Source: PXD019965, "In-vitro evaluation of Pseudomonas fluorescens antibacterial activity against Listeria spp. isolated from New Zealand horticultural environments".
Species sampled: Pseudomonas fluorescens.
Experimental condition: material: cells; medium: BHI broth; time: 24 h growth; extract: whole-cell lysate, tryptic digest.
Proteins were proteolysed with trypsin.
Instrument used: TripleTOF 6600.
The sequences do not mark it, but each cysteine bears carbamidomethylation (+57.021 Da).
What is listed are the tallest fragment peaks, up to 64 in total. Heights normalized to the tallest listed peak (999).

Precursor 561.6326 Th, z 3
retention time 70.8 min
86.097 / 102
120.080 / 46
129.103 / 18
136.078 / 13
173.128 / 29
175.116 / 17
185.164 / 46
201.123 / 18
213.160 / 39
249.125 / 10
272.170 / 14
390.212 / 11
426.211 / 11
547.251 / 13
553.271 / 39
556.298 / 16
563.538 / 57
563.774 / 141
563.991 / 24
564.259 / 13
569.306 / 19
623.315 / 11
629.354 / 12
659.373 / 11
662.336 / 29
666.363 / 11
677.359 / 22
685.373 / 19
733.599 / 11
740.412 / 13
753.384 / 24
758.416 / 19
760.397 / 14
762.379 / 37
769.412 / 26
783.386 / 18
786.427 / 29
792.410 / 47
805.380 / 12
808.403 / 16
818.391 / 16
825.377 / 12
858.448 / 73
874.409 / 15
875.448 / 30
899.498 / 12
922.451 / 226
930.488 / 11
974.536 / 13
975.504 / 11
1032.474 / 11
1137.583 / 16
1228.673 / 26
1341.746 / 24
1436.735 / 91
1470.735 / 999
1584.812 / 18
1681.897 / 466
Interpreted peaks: 175.12 (y1 +R), 547.25 (y5), 762.38 (y7 +SK), 875.45 (y8 +L), 974.54 (y9 +V), 1137.58 (y10 +Y), 569.31 (y10^2), 1436.74 (y13 +AEV), 858.45 (y8-17), 86.10 (imm(L/I)), 120.08 (imm(F)), 136.08 (imm(Y))
Call: FVAEVYVLSKEEGGR (90%)
Modifications: none; Chemical formula: C76H119N19O24; Theoretical neutral mass: 1681.8675 Da; Mass error: +5.0 ppm; Intensity explained: 15%; Cleavages seen: 7 of 14; From protein: Elongation factor Tu (tufA_2, A0A5E7CM87); Taxon: Pseudomonas fluorescens; Order taken from the database: F1-V2, A3-V5, S9-K10, E11-G14